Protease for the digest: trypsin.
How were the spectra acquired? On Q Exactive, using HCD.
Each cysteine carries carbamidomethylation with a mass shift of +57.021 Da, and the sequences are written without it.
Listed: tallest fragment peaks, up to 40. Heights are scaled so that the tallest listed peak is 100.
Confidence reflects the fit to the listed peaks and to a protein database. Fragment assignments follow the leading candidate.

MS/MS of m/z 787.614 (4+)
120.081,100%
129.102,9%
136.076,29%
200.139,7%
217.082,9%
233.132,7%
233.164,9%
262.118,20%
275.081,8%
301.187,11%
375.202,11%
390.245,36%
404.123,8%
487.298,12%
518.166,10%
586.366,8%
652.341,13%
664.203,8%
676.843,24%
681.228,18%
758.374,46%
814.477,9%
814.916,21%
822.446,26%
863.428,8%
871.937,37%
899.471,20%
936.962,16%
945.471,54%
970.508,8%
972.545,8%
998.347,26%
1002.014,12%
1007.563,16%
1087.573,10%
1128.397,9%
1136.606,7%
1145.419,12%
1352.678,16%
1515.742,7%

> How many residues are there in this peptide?
Its length is 26 residues.

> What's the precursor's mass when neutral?
The m/z less the proton mass (1.00728), all multiplied by 4, is 3146.427 Da.

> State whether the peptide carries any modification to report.
No.

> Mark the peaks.
390.25: y3+; 652.34: y5+; 822.45: y7+; 1007.56: y9+; 1136.61: y10+; 1352.68: y12+; 676.84: y12++; 1515.74: y13+; 758.37: y13++; 814.92: y14++; 871.94: y15++; 945.47: y16++; 1002.01: y17++; 275.08: b2+; 404.12: b3+; 518.17: b4+; 681.23: b5+; 998.35: b8+; 1145.42: b9+; 129.10: y1-H2O+; 863.43: y15-NH3++; 936.96: y16-NH3++; 664.20: b5-NH3+; 1128.40: b9-NH3+; 217.08: internal-TD; 262.12: internal-FN; 375.20: internal-IFN; 120.08: imm. F; 136.08: imm. Y

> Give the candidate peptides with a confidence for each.
CNENYTTDFIFNLYSEEGKGIFDSRK [almost certain]

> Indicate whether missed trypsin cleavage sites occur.
After K19 and R25; 2 in total.

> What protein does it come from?
ATP-dependent 6-phosphofructokinase, muscle type (PFKM, P08237), residues 631 to 656.

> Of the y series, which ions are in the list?
y3, y5, y7, y9, y10, y12, y13, y14, y15, y16 and y17.

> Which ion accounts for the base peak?
The peak at m/z 120.081 comes from imm. F, that is, the immonium ion of phenylalanine.